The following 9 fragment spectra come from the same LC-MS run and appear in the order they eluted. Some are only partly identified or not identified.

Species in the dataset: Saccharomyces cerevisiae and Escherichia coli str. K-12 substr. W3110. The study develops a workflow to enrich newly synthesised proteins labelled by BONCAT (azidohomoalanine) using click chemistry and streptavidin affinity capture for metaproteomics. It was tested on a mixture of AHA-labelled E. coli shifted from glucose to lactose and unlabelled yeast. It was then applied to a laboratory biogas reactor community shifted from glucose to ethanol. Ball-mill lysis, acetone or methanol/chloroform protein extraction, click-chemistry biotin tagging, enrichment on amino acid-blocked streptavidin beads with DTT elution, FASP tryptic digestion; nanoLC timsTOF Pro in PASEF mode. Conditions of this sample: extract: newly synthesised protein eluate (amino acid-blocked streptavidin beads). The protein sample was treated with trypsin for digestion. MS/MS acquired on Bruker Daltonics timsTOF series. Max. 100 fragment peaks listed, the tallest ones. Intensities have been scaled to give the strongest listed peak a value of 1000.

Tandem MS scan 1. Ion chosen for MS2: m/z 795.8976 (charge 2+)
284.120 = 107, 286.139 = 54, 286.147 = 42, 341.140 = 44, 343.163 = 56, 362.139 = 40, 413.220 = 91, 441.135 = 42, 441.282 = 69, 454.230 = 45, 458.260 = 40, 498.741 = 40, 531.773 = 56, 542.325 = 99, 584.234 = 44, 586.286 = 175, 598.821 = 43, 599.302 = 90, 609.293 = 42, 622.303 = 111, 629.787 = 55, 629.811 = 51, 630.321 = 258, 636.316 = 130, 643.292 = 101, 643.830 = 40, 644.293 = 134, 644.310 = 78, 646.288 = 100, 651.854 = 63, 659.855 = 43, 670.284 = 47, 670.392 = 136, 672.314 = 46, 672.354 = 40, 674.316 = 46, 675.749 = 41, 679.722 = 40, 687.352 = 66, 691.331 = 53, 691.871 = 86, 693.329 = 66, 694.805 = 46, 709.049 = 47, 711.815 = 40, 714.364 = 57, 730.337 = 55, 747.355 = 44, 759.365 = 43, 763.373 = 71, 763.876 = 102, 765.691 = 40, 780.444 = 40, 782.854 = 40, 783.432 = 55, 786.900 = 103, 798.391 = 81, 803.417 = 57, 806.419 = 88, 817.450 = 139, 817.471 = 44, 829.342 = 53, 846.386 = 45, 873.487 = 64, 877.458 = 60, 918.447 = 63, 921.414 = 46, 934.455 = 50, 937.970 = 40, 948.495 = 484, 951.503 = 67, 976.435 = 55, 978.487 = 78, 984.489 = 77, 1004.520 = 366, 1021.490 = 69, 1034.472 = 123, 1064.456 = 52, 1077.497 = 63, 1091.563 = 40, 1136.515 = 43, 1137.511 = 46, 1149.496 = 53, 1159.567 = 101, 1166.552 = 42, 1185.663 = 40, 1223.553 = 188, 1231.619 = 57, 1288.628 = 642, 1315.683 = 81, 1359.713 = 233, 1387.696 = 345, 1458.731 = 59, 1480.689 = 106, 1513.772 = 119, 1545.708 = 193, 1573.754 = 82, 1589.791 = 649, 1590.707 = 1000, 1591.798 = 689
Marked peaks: y6 (586.286) | y7 +G (643.292) | y9 +FM (921.414) | b5 (441.282) | b6 +T (542.325) | b7 +Q (670.392) | b8 +F (817.450) | b9 +M (948.495) | b12 +GPE (1231.619) | b13 +G (1288.628) | b14 +V (1387.696) | b15 +A (1458.731) | y3-NH3 (286.139) | y4-NH3 (343.163) | y13-H2O++ (687.352) | b13-NH3++ (636.316) | precursor-H2O++ (786.900) | internal PEGVA (454.230)
Candidates:
1) AAGLKTQFMGPEGVAN	0.99
Matched intensity: 26%; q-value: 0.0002; Observed mass: 1589.781 Da

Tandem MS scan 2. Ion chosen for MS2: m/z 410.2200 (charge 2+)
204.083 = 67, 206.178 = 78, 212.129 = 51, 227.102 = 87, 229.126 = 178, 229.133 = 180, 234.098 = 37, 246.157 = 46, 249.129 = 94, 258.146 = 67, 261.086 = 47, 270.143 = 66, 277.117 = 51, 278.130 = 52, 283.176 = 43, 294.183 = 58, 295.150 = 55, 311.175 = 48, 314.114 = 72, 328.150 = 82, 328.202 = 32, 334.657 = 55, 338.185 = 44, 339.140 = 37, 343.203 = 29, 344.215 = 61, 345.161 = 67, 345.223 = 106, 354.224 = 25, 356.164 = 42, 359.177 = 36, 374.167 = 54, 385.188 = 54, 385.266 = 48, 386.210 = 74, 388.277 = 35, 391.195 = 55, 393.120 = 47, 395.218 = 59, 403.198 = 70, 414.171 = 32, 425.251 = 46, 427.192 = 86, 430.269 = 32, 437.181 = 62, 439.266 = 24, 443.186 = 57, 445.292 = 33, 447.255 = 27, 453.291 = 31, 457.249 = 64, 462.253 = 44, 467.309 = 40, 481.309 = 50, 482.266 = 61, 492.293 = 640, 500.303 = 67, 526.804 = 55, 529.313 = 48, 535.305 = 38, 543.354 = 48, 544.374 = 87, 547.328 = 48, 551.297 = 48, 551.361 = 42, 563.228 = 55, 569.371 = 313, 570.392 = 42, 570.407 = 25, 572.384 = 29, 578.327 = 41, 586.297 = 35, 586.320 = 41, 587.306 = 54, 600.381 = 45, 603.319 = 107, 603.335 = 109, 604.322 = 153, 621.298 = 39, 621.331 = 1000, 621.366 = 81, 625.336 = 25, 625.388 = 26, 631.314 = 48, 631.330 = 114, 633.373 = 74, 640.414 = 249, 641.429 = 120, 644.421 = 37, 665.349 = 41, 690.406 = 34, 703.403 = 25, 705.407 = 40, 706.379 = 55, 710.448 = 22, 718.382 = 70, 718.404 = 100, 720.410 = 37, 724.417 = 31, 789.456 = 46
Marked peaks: y2 +AR (246.157) | y3 +V (345.223) | y4 +F (492.293) | y5 +E (621.331) | y5++ (311.175) | y6 +P (718.382) | b3 +TPE (328.150) | y2-NH3 (229.126) | y3-NH3 (328.202) | y5-H2O (603.319)
Candidates:
1) TPEFVAR	0.95
Matched intensity: 30%; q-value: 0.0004; Observed mass: 818.425 Da

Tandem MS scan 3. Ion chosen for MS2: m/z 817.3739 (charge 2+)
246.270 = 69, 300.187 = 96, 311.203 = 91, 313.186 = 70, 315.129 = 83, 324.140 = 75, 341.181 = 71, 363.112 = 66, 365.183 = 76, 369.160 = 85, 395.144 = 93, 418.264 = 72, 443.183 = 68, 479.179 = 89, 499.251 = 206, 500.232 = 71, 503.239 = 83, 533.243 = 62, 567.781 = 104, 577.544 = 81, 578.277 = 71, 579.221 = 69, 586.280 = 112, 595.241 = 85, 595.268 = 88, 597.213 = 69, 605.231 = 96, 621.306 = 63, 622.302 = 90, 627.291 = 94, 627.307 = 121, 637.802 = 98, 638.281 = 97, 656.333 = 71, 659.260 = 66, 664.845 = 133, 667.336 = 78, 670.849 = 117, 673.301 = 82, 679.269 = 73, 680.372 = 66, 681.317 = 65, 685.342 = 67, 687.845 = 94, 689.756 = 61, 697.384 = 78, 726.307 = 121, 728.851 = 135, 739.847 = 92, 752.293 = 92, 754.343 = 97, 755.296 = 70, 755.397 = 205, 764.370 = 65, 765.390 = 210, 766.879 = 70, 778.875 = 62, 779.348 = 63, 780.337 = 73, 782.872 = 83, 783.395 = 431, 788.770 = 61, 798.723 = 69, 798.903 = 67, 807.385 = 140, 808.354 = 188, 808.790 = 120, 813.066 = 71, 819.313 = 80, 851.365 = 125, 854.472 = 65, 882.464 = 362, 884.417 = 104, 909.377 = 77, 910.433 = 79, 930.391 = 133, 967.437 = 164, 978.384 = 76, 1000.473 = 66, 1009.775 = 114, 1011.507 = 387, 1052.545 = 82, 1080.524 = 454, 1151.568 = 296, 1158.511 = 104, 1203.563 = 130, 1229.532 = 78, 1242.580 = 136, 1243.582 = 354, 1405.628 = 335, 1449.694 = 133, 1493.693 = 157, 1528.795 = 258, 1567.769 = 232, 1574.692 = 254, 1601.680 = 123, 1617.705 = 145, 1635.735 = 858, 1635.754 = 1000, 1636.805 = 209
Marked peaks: -
Candidates: unidentified
Observed mass: 1632.733 Da

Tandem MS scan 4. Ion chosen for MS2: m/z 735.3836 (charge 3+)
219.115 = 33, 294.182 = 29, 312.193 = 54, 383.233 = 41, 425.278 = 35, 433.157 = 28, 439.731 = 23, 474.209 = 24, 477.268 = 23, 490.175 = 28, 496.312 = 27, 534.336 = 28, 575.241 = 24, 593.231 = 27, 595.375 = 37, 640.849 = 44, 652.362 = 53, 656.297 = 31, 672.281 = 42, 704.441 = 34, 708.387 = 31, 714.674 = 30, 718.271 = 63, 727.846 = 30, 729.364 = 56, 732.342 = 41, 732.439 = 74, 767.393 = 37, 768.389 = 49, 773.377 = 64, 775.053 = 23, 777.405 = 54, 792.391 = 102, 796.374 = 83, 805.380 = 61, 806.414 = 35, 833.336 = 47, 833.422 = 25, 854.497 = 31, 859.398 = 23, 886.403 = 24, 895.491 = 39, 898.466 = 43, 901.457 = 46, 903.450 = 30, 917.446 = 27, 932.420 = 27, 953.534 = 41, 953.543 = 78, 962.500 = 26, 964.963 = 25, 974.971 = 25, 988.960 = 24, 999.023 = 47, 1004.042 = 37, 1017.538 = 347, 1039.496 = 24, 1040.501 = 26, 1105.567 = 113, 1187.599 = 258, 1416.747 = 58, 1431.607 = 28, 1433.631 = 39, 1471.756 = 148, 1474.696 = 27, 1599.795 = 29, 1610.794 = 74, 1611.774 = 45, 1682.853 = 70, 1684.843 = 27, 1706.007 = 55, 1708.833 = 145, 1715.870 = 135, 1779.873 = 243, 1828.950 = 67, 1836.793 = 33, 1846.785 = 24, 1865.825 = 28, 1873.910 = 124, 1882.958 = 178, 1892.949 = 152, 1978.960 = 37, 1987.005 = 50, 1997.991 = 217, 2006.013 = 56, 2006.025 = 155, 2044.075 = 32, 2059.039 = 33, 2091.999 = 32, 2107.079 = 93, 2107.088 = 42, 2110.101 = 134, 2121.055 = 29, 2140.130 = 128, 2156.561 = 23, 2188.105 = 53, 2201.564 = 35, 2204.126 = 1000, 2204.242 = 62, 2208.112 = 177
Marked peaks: y8 (792.391) | y10 +PK (1017.538) | y15++ (805.380) | y16 +V (1708.833) | y17 +A (1779.873) | y18 +I (1892.949) | y19 +L (2006.025) | y20 +T (2107.088) | b3 +PTL (312.193) | b4 +I (425.278) | b5 +A (496.312) | b6 +V (595.375) | b7 +H (732.439) | b11 (1187.599) | b18 (1873.910) | b19 +I (1987.005) | y9-NH3 (903.450) | y10-CH4SO (953.543) | y14-H2O++ (727.846) | y15-H2O++ (796.374) | y17-CH4SO (1715.870) | y18-CH4SO (1828.950) | b3-H2O (294.182) | a7 (704.441) | precursor (2204.126)
Candidates:
1) PTLIAVHPENDPKGEGM(ox)AIAK	0.99
Matched intensity: 48%; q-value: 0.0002; Observed mass: 2203.129 Da

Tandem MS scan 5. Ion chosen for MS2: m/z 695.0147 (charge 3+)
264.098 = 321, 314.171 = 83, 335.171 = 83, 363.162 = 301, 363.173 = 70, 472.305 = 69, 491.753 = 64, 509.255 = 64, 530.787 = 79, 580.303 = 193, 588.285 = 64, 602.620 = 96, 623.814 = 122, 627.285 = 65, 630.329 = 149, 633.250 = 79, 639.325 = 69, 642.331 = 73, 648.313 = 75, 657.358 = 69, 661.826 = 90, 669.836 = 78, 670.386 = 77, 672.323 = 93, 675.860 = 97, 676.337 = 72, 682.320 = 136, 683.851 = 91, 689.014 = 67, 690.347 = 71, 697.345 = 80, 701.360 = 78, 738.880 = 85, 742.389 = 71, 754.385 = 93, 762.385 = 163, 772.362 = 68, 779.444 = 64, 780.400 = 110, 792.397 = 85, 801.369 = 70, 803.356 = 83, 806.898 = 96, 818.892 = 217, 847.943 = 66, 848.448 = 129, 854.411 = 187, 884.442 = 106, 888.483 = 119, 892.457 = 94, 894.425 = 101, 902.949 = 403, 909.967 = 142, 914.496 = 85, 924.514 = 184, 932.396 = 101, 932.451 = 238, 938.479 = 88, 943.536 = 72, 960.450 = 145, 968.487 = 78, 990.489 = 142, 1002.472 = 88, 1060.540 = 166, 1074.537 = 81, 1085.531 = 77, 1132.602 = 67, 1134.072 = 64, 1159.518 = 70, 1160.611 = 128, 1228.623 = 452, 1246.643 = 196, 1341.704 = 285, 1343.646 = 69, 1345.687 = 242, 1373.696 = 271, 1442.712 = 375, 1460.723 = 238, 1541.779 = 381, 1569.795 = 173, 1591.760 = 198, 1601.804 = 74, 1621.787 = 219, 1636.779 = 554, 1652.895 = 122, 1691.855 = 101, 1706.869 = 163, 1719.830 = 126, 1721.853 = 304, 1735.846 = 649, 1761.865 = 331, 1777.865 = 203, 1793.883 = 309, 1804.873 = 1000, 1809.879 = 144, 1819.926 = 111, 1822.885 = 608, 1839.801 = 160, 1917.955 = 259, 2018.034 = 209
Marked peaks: y14 (1621.787) | y16 +VV (1819.926) | b2 +(carb)-GY (264.098) | b3 +V (363.162) | b11 (1246.643) | b11++ (623.814) | b12++ +F (697.345) | b14 +EN (1636.779) | b14++ (818.892) | b15 +V (1735.846) | b16 +S (1822.885) | b17++ +I (968.487) | y6-H2O (672.323) | b11-H2O (1228.623) | b16-H2O (1804.873) | b16-H2O++ (902.949) | b17-H2O (1917.955) | a3 (335.171) | precursor-H2O+++ (689.014) | internal VVD (314.171)
Candidates:
1) (carb)-GYVVDPLGKHHFENVSIE	0.85
Matched intensity: 36%; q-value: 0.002; Observed mass: 2082.022 Da

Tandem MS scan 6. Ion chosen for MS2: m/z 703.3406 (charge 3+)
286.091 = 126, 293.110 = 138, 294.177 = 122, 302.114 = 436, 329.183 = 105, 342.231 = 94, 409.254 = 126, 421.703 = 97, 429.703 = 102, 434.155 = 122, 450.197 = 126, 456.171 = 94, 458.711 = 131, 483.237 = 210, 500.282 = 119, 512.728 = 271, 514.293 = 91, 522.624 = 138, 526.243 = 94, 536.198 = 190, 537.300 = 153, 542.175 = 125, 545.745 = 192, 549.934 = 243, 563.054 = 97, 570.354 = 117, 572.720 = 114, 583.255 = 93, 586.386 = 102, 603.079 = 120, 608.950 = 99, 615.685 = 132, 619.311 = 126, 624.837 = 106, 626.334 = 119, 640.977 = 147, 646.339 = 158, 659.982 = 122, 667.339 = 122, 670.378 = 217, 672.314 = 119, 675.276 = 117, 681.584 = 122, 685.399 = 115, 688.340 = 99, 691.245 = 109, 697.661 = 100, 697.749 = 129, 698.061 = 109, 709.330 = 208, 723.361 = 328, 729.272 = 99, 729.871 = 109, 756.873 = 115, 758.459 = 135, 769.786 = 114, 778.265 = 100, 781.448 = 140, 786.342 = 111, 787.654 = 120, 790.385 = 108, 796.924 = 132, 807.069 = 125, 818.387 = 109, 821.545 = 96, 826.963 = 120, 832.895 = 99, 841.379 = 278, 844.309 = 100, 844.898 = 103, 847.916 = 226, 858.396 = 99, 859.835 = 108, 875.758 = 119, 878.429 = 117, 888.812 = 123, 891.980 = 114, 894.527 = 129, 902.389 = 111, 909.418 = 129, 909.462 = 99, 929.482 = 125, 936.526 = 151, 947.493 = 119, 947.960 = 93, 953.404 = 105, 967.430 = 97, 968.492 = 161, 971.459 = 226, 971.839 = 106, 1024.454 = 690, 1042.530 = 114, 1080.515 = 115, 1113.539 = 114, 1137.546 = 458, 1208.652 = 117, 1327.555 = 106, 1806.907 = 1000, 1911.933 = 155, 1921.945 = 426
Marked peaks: y4 (537.300) | y6 +AD (723.361) | y8 +DE (967.430) | y9 +G (1024.454) | y9++ (512.728) | y10 +L (1137.546) | y16 (1806.907) | y17 +D (1921.945) | b2 +WD (302.114) | b7 (858.396) | b7++ (429.703) | b5-H2O (583.255) | b7-NH3 (841.379) | precursor-NH3+++ (697.661) | internal AKE (329.183)
Candidates:
1) WDLDAKEILGDEADQYVK	0.90
Matched intensity: 30%; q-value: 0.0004; Observed mass: 2107.000 Da

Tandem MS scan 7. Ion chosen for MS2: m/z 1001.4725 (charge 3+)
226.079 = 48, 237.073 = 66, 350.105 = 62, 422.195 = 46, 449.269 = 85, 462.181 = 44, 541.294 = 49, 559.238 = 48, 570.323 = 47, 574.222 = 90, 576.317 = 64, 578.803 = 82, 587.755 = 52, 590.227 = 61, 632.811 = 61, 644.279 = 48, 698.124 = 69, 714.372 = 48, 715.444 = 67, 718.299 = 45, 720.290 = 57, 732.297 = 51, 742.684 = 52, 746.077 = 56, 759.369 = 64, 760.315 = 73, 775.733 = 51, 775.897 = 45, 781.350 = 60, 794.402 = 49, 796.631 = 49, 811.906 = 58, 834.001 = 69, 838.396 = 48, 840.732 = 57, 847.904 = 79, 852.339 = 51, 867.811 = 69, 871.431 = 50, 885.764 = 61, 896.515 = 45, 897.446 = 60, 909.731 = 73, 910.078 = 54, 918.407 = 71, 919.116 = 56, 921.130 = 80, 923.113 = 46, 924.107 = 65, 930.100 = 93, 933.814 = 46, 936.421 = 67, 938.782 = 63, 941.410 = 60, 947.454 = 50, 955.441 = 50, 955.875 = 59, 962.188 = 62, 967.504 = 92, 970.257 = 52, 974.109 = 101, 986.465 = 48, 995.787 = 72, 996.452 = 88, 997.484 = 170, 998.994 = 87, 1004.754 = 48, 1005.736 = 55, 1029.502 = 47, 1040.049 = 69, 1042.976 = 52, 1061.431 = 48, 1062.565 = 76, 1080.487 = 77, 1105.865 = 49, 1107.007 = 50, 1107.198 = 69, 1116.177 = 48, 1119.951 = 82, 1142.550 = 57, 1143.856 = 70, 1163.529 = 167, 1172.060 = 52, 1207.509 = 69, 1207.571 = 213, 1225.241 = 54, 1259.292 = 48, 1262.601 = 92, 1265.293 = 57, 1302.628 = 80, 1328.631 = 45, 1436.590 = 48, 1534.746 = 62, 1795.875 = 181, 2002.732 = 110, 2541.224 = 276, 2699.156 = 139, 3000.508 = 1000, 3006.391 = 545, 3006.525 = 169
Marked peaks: y10 (1080.487) | y17++ (986.465) | y18++ +L (1042.976) | y23 (2541.224) | b4 (462.181) | b7 +QAG (718.299) | b9 +SL (918.407) | b15++ (847.904) | b16++ +V (897.446) | b24++ (1328.631) | y23-NH3++ (1262.601) | b13-NH3 (1436.590) | precursor-NH3+++ (995.787)
Candidates:
1) C(cam)GMLQAGSLLC(cam)FDKLVEEGTDPAYAEK	0.40
Observed mass: 3001.396 Da

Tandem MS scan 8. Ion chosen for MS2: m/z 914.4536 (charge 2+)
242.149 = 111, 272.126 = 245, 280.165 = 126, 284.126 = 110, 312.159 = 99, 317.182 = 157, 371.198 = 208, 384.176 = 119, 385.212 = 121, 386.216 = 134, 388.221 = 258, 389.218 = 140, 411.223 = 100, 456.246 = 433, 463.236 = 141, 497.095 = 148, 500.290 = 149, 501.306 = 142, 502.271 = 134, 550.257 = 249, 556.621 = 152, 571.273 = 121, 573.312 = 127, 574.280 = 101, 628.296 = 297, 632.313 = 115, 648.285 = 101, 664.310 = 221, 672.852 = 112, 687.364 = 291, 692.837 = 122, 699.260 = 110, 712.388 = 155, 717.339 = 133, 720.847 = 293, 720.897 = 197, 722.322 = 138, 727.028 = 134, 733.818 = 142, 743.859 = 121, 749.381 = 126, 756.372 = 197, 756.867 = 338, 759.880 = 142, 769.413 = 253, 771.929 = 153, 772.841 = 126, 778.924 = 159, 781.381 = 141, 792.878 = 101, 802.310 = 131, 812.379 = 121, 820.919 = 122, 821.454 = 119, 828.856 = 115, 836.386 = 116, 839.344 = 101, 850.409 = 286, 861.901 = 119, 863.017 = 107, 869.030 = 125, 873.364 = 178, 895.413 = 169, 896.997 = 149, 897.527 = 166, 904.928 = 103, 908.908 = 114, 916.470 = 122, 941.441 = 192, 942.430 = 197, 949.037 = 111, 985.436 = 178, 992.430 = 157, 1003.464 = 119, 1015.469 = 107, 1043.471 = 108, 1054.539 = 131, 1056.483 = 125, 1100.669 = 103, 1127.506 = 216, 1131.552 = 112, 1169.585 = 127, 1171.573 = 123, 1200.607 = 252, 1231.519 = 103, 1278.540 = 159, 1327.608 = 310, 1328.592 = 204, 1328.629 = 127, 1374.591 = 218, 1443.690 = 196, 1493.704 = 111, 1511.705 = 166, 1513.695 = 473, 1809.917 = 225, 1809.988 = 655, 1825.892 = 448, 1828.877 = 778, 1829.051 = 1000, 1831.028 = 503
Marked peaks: y3 +LGQ (317.182) | y4 +A (388.221) | y5 +L (501.306) | y7 +GE (687.364) | y12 (1200.607) | y15 +ADG (1443.690) | b3 +GDV (272.126) | b4 +L (385.212) | b5 +A (456.246) | b6 +D (571.273) | b7 +G (628.296) | b9 +PS (812.379) | b14 (1327.608) | b16 +LA (1511.705) | y4-NH3 (371.198) | b10-H2O (895.413) | b16-H2O (1493.704)
Candidates:
1) GDVLADGPSTDLGELALGQ	0.99
Matched intensity: 19%; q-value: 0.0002; Observed mass: 1826.893 Da

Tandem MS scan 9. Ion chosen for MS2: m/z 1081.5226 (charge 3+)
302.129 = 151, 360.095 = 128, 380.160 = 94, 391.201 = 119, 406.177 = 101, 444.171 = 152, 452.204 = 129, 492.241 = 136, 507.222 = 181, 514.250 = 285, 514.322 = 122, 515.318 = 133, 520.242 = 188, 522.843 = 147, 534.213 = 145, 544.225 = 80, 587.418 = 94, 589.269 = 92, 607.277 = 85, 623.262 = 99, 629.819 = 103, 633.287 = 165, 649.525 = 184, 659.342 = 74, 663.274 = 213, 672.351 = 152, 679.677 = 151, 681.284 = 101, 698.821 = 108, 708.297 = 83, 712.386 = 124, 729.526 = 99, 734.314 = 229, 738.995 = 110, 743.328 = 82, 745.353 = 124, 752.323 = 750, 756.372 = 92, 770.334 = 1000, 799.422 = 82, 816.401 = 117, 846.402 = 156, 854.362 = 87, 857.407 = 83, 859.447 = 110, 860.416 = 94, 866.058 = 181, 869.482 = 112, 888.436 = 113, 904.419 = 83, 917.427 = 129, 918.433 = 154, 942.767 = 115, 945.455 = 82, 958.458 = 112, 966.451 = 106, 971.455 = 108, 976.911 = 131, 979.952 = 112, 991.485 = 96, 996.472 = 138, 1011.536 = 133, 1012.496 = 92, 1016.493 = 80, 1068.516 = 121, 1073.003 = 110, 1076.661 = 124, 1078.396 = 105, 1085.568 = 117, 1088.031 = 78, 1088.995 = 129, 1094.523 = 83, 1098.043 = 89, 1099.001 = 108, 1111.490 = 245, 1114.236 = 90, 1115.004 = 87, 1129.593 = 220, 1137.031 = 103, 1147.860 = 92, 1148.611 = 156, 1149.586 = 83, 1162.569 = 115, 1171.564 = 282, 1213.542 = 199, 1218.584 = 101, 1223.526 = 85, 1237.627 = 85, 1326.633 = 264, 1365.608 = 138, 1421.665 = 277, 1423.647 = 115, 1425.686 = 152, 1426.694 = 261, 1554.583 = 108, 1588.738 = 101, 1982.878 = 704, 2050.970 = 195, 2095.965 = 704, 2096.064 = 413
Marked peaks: y5 (515.318) | b5 (520.242) | b6 +S (607.277) | b7 +Y (770.334) | b18 (1982.878) | b19 +I (2095.965) | y7-NH3 (712.386) | y11-H2O (1129.593) | b6-H2O (589.269) | b7-H2O (752.323)
Candidates:
1) FATEASYPPFESIDANNQIVGFDVDLAQAL	0.60
Observed mass: 3241.546 Da